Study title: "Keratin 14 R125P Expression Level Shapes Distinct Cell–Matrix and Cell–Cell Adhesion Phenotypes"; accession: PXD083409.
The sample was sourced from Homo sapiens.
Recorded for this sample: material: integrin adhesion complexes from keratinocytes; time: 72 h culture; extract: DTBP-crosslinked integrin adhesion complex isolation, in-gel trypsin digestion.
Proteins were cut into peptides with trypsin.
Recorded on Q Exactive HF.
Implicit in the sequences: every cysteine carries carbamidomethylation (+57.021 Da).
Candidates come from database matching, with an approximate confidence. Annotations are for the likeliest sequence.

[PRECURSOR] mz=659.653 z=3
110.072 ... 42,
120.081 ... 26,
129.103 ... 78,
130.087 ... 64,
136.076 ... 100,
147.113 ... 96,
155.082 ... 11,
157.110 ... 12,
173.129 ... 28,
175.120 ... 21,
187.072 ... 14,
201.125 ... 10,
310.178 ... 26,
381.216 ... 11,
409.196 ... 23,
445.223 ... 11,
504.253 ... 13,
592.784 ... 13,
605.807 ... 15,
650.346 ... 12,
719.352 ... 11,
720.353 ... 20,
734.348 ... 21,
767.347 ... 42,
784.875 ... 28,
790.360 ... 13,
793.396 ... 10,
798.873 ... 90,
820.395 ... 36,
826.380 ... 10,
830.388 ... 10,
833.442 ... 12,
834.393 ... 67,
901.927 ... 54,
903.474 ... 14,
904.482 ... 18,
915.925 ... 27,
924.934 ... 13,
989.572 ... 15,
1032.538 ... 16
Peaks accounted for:
147.113: y1
310.178: y2
381.216: y3
793.396: y6
605.807: y9++
784.875: y13++
409.196: b3
767.347: b7
592.784: b10++
734.348: b12++
798.873: b13++
834.393: b14++
915.925: b15++
129.103: y1-H2O
130.087: y1-NH3
901.927: y15-H2O++
790.360: b13-NH3++
110.072: H immonium
120.081: F immonium
136.076: Y immonium
Best match: RHDGSVDFNRPWEAYK, probable
Elemental formula: C88H125N27O26
Neutral mass: 1975.937 Da